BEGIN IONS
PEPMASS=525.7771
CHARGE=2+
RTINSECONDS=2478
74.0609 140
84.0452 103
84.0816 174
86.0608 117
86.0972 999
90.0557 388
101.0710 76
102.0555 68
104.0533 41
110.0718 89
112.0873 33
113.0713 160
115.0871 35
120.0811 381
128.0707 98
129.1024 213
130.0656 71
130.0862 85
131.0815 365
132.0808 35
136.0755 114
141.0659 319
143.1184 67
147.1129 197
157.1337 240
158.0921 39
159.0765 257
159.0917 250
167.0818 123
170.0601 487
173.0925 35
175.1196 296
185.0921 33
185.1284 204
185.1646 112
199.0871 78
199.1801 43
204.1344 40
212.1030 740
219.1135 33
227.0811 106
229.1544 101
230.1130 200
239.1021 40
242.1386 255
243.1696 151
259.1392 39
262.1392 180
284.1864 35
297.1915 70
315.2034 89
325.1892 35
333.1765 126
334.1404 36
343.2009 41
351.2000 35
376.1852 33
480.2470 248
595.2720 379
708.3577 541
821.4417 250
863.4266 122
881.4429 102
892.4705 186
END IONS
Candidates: {"GTALLDFADK": "99%"}
Modified residues: none
Molecular formula: C47H75N11O16
Monoisotopic mass: 1049.5393 Da
Precursor error: +0.3 ppm
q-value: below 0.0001
From protein: Lipoprotein (MXAN_0976, Q1DDN6)
Position in protein: 119-128
Taxon: Myxococcus xanthus
Fragment ions: 74.0609 -> T immonium | 84.0816 -> K-NH3 immonium | 86.0972 -> L/I immonium | 120.0811 -> F immonium | 129.1024 -> y(1)-H2O | 130.0862 -> y(1)-NH3 | 131.0815 -> a(2) | 141.0659 -> b(2)-H2O | 147.1129 -> y(1) | 157.1337 -> AL-CO internal | 159.0765 -> b(2) | 173.0925 -> TA internal | 185.1284 -> AL internal | 212.1030 -> b(3)-H2O | 219.1135 -> FA internal | 230.1130 -> b(3) | 262.1392 -> y(2) | 315.2034 -> a(4) | 325.1892 -> b(4)-H2O | 333.1765 -> y(3) | 334.1404 -> DFA internal | 343.2009 -> b(4) | 376.1852 -> LDF internal | 480.2470 -> y(4) | 595.2720 -> y(5) | 708.3577 -> y(6) | 821.4417 -> y(7) | 892.4705 -> y(8)

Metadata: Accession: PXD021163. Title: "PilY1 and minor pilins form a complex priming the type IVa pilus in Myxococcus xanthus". This sample is of Myxococcus xanthus DK 1622 origin. Sample conditions: strain: DK1622 derivative. The digesting enzyme was trypsin. Acquired on Q Exactive.